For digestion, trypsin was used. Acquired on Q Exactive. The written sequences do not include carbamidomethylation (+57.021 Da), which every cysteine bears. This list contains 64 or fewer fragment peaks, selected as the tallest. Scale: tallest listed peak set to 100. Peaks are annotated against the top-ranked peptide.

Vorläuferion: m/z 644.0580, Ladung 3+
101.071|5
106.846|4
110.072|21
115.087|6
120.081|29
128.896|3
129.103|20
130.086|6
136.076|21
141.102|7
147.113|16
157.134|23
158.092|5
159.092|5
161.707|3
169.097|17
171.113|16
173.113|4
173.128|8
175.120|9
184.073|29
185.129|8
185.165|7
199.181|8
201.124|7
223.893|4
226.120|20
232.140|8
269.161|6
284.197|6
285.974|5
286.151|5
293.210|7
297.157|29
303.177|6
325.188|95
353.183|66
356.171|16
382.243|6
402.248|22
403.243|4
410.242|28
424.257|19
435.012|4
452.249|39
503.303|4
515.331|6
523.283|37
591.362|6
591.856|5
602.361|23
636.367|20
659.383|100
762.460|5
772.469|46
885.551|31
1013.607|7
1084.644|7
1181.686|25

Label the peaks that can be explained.
Q immonium: 101.071
int. PA-CO: 141.102
int. AI-CO: 157.134
y1-NH3: 158.092
int. PA: 169.097
int. VA: 171.113
int. SL-CO: 173.128
y1: 175.120
int. AI: 185.129
int. SL: 201.124
int. PAG: 226.120
y2: 232.140
int. AIV: 284.197
y3-NH3: 286.151
int. PAGA: 297.157
y3: 303.177
a4: 325.188
b4: 353.183
y4: 402.248
int. PAGAL: 410.242
a5: 424.257
b5: 452.249
y5: 515.331
b6: 523.283
y13++: 591.362
y6: 602.361
b7: 636.367
y7: 659.383
y8: 772.469
y9: 885.551
y11: 1013.607
y12: 1084.644
y13: 1181.686

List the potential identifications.
(pyro)-QGAIVALLPAGALLGSLVAGR (prob. 99%)

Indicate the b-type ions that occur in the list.
b4, b5, b6 and b7.

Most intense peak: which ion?
The ion y7 accounts for m/z 659.383: the last 7 residues (GSLVAGR), charge 1+.

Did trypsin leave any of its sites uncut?
None.